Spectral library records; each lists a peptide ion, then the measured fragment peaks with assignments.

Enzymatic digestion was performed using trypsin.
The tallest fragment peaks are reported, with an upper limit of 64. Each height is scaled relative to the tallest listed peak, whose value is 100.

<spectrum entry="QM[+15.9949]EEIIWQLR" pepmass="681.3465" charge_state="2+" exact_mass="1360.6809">
<masses>101.070 120.081 129.100 136.075 157.104 159.094 167.081 175.121 183.146 195.079 211.143 215.125 219.135 219.149 221.092 235.130 259.070 263.119 276.108 288.204 320.158 324.145 339.203 362.171 388.120 416.264 419.188 435.185 453.161 499.190 517.161 565.255 582.252 585.313 602.342 630.254 710.361 715.424 781.403 810.323 828.510 846.445 908.469 910.446 957.552 974.505 1038.505 1068.582 1086.594 1120.635 1133.589 1151.581 1160.596 1178.599 1224.607 1248.641 1252.601 1262.654 1270.611 1279.678 1288.624 1297.719 1325.664 1343.676</masses>
<heights>9.39 24.79 42.87 14.50 8.51 9.00 15.64 23.83 24.94 33.91 22.45 8.82 7.47 9.09 7.25 11.35 29.76 15.66 11.24 8.28 22.84 11.39 7.57 10.02 25.07 17.60 7.72 10.37 11.40 7.23 34.79 7.17 9.69 6.84 82.81 8.44 7.82 97.41 14.79 9.97 62.26 17.11 9.79 14.29 42.53 24.34 21.39 14.76 93.99 7.54 7.97 11.52 9.09 8.27 11.85 10.41 28.54 7.91 21.23 73.44 10.25 10.72 10.91 100.00</heights>
<label>"a1" "" "" "" "" "imm. W" "" "y1" "" "" "" "" "" "" "" "" "" "" "" "y2" "" "" "" "" "b3-NH3" "y3" "" "" "" "" "b4-NH3" "" "" "y4-NH3" "y4" "b5-NH3" "" "y5" "" "" "y6" "" "" "" "y7" "" "" "y8-H2O" "y8" "" "" "" "" "" "" "" "" "" "" "" "" "" "" ""</label>
</spectrum>
Confidence in the match: 99%